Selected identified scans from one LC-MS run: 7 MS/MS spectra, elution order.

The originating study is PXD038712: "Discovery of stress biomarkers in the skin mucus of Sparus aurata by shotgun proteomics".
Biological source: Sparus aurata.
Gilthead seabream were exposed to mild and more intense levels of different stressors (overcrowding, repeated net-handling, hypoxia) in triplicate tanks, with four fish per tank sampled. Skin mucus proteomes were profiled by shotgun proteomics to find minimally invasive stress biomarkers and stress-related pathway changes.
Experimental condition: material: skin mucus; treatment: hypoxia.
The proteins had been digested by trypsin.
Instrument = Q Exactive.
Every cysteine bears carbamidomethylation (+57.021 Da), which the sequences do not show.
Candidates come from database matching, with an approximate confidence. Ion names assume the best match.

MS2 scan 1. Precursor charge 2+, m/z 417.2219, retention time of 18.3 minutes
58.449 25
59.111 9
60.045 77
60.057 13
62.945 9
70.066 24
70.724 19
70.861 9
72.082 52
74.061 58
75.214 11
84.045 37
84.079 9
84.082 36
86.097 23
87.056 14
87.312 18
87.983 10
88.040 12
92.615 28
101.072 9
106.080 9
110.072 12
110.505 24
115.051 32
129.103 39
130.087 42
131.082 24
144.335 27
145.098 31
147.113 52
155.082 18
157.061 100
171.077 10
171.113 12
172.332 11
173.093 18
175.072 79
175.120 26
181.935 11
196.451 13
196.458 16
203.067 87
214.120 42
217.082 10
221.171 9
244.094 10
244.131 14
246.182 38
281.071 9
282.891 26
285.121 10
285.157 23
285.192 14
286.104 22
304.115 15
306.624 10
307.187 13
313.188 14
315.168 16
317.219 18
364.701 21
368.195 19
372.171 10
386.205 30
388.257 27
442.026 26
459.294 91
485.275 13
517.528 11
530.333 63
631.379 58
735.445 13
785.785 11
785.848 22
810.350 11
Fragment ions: 147.113 y1+; 246.182 y2+; 317.219 y3+; 388.257 y4+; 459.294 y5+; 530.333 y6+; 631.379 y7+; 203.067 b2+; 304.115 b3+; 129.103 y1-H2O+; 130.087 y1-NH3+; 307.187 y7-H2O++; 364.701 y8-H2O++; 286.104 b3-H2O+; 60.045 a1+; 175.072 a2+; 214.120 internal AAA; 244.131 internal TAA; 285.157 internal AAAA; 313.188 internal AAAV; 315.168 internal TAAA; 72.082 imm. V; 74.061 imm. T; 84.082 imm. K-NH3; 88.040 imm. D
Likeliest peptide: SDTAAAAVK - confident, 99%

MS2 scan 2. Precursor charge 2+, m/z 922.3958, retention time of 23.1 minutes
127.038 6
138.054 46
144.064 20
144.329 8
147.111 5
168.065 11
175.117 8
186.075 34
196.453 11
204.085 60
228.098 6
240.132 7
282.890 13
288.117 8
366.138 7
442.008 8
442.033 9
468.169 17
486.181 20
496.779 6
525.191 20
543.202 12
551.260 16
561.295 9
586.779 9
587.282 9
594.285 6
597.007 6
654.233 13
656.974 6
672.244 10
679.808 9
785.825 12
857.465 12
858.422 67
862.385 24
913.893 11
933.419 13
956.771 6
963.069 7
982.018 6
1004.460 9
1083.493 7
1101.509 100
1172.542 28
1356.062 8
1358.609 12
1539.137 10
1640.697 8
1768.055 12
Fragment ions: 147.111 y1+; 561.295 y4+; 862.385 y7+; 933.419 y8+; 1004.460 y9+; 1101.509 y10+; 551.260 y10++; 1172.542 y11+; 586.779 y11++; 1358.609 y13+; 679.808 y13++; 486.181 b5+; 543.202 b6+; 672.244 b7+; 1083.493 y10-H2O+; 468.169 b5-H2O+; 525.191 b6-H2O+; 654.233 b7-H2O+; 240.132 internal APA; 288.117 internal TGE; 587.282 y11++ isotope
Likeliest peptide: [Gln->pyro-Glu]-QESGTGEAPAAGEDEERK - fairly confident, 90%

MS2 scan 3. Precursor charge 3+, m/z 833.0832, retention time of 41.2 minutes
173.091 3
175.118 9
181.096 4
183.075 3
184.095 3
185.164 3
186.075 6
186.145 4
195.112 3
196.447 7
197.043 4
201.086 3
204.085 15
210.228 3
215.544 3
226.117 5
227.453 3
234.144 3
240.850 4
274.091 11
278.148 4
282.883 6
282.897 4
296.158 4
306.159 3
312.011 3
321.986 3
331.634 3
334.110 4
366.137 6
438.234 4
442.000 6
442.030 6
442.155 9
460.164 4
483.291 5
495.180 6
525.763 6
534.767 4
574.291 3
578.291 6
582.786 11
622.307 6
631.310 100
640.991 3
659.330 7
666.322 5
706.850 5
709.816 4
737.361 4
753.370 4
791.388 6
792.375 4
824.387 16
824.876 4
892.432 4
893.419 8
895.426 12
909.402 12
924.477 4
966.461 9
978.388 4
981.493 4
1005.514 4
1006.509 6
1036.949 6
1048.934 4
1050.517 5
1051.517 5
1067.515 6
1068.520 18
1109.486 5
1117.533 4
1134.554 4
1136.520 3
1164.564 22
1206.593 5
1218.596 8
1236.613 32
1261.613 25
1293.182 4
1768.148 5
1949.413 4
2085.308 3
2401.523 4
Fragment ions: 175.118 y1+; 306.159 y2+; 666.322 y6+; 737.361 y7+; 824.387 y8+; 895.426 y9+; 966.461 y10+; 1067.515 y11+; 1164.564 y12+; 582.786 y12++; 1261.613 y13+; 631.310 y13++; 659.330 b7+; 924.477 b10+; 981.493 b11+; 1068.520 b12+; 534.767 b12++; 1236.613 b14+; 622.307 y13-H2O++; 1050.517 b12-H2O+; 525.763 b12-H2O++; 574.291 b13-H2O++; 1218.596 b14-H2O+; 706.850 b16-H2O++; 173.091 internal TA; 195.112 internal PP; 226.117 internal PAG; 278.148 internal PPT-H2O; 296.158 internal PPT; 438.234 internal PPTAA; 1051.517 b12-H2O+ isotope
Likeliest peptide: KPTGSTSPPAGSPAPPTAASASTATMR - confident, 99%

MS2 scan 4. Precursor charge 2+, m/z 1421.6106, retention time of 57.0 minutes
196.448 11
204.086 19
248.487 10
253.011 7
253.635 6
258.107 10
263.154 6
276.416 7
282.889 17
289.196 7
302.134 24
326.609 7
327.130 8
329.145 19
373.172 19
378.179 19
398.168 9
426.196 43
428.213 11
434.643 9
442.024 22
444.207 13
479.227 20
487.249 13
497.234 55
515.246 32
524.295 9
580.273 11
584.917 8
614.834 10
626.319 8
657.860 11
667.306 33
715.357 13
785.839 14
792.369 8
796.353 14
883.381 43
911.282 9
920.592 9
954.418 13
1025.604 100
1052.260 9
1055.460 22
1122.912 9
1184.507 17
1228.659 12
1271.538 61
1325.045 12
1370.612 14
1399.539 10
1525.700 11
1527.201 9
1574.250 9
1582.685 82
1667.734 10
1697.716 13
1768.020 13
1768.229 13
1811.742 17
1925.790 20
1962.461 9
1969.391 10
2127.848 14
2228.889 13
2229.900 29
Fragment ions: 378.179 y3+; 479.227 y4+; 580.273 y5+; 667.306 y6+; 796.353 y7+; 883.381 y8+; 954.418 y9+; 1055.460 y10+; 1184.507 y11+; 1271.538 y12+; 1370.612 y13+; 1582.685 y15+; 1697.716 y16+; 1811.742 y17+; 1925.790 y18+; 2127.848 y20+; 2228.889 y21+; 302.134 b3+; 373.172 b4+; 444.207 b5+; 515.246 b6+; 715.357 b8+; 426.196 b5-H2O+; 497.234 b6-H2O+; 487.249 a6+; 258.107 internal DAA; 327.130 internal NDP; 329.145 internal DAAA; 2229.900 y21+ isotope
Likeliest peptide: SVDAAAVTSDNNDPDVSETASESTTCAK - confident, 99%

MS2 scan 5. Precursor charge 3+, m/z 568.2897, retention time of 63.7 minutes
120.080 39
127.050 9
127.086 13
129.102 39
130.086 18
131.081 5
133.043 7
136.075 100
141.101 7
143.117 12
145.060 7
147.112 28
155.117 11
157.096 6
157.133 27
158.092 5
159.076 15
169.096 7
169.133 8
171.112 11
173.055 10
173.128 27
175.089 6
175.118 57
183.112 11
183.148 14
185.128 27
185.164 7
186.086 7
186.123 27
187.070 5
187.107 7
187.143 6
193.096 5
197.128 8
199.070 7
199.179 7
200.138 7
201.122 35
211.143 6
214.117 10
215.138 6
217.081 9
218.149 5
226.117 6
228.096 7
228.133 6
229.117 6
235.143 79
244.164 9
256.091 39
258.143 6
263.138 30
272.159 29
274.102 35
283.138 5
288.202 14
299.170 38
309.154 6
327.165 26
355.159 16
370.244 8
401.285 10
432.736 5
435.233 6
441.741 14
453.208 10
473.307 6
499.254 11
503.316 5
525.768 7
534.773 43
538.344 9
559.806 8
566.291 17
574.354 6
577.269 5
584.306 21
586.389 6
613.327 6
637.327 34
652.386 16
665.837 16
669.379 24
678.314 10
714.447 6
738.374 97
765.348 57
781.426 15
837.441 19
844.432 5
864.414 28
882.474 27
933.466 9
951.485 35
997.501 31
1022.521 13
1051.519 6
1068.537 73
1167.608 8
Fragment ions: 175.118 y1+; 288.202 y2+; 401.285 y3+; 538.344 y4+; 652.386 y5+; 781.426 y6+; 882.474 y7+; 441.741 y7++; 997.501 y8+; 499.254 y8++; 1068.537 y9+; 534.773 y9++; 1167.608 y10+; 584.306 y10++; 665.837 y11++; 173.055 b2+; 274.102 b3+; 158.092 y1-NH3+; 432.736 y7-H2O++; 1051.519 y9-NH3+; 525.768 y9-H2O++; 256.091 b3-H2O+; 355.159 b4-H2O+; 145.060 a2+; 136.075 imm. Y
Likeliest peptide: GDTVYVADTENHLIR - fairly confident, 90%
Probably mixed in: LANVTAIYDR, 2+, precursor 568.31. Ions: 185.128 b2+; 299.170 b3+; 453.208 y3+; 566.291 y4+; 637.327 y5+; 738.374 y6+; 837.441 y7+; 951.485 y8+; 1022.521 y9+

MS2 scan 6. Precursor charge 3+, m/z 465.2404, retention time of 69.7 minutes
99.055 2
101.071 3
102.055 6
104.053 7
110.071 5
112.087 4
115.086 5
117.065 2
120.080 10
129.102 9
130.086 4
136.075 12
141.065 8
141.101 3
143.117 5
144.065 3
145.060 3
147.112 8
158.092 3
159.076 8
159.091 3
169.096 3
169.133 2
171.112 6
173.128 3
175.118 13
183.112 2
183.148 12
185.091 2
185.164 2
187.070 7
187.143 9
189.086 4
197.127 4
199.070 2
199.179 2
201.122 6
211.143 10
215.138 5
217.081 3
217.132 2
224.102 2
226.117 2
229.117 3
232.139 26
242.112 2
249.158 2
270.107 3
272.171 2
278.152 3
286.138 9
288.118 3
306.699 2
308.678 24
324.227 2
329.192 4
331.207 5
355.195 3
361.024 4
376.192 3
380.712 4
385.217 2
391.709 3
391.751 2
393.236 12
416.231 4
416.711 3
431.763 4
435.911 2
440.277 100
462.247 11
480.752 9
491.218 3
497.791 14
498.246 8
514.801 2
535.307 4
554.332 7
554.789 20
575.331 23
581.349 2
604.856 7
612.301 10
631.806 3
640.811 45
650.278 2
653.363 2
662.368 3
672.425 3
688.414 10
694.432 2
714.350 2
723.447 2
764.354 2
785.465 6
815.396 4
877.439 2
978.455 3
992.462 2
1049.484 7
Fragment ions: 175.118 y1+; 232.139 y2+; 308.678 y5++; 416.711 y7++; 498.246 y8++; 554.789 y9++; 612.301 y10++; 640.811 y11++; 171.112 b2+; 286.138 b3+; 158.092 y1-NH3+; 714.350 y6-NH3+; 815.396 y7-NH3+; 978.455 y8-NH3+; 631.806 y11-H2O++; 143.117 a2+; 385.217 internal DLR; 112.087 imm. R-NH3; 136.075 imm. Y
Likeliest peptide: IGDLYTDLRDGR - confident, 99%

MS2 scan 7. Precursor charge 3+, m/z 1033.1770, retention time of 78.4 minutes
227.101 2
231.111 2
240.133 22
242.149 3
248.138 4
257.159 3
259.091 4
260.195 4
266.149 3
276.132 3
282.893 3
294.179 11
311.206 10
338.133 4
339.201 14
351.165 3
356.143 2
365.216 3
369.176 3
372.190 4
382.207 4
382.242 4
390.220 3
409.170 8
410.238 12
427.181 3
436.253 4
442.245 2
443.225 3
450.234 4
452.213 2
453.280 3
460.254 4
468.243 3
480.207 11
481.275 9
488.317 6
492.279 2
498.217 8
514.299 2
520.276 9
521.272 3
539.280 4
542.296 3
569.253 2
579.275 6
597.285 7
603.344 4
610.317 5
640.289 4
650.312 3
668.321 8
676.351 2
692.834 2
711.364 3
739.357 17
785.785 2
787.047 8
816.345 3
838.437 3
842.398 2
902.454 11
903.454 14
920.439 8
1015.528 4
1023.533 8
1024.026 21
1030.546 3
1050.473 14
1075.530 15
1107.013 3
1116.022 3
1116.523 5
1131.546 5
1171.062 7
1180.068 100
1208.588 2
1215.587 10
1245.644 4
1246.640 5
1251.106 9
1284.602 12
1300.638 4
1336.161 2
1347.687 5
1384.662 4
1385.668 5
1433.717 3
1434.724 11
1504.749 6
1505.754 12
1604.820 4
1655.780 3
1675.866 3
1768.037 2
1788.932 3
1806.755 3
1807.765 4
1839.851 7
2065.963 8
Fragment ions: 260.195 y2+; 676.351 y6+; 1075.530 y9+; 1384.662 y12+; 692.834 y12++; 1655.780 y15+; 1839.851 y17+; 920.439 y17++; 2065.963 y19+; 1131.546 y21++; 1180.068 y22++; 1215.587 y23++; 1251.106 y24++; 1300.638 y25++; 1336.161 y26++; 259.091 b2+; 356.143 b3+; 427.181 b4+; 498.217 b5+; 597.285 b6+; 668.321 b7+; 739.357 b8+; 1171.062 y22-H2O++; 338.133 b3-H2O+; 409.170 b4-H2O+; 480.207 b5-H2O+; 579.275 b6-H2O+; 650.312 b7-H2O+; 711.364 a8+; 227.101 internal EP; 240.133 internal PAA; 242.149 internal AAV; 266.149 internal APP; 294.179 internal PPV; 339.201 internal PAAV; 365.216 internal APPV; 369.176 internal EPAA; 410.238 internal PAAVA; 481.275 internal PAAVAA; 520.276 internal PPVPE; 1385.668 y12+ isotope
Likeliest peptide: EEPAAVAAPPVPEPSPSSPPDQRDETADLK - fairly confident, 90%
Probably mixed in: QFLAVASTSQKPSDDVLTR, 2+, precursor 1032.04. Ions: 276.132 b2+; 460.254 b4+; 488.317 y4+; 603.344 y5+; 902.454 y8+; 1030.546 y9+; 1245.644 y11+; 1433.717 y13+; 1504.749 y14+